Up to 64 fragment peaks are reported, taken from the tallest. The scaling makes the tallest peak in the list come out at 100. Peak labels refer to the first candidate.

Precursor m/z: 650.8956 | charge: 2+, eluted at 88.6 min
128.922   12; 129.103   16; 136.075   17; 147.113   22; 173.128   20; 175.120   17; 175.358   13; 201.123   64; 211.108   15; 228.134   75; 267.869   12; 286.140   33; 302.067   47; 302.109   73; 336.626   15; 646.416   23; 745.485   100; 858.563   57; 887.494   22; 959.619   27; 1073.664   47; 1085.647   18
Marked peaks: 147.113 (y(1) +K), 646.416 (y(6)), 745.485 (y(7) +V), 858.563 (y(8) +L), 959.619 (y(9) +T), 1073.664 (y(10) +N), 228.134 (b(2) +IN), 129.103 (y(1)-H2O), 211.108 (b(2)-NH3), 173.128 (internal-VT-CO), 201.123 (internal-VT)
Matches:
* INNTLVTLTALK - 99%
PTMs: none | Theoretical neutral mass: 1299.7762 Da | Explained intensity: 62% | Precursor neutral mass: 1299.777 Da | Order not fixed by the main ion series: I1-N2, T7-L11

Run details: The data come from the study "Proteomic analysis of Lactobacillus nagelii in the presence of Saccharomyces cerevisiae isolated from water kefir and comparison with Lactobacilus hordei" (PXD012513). Recorded for this sample: organism: Liquorilactobacillus hordei; strain: TMW 1.1822; material: whole culture cells; treatment: none (single culture); time: 10 hour; medium: water kefir medium. The proteins were cleaved with trypsin. Acquired on Q Exactive HF with HCD.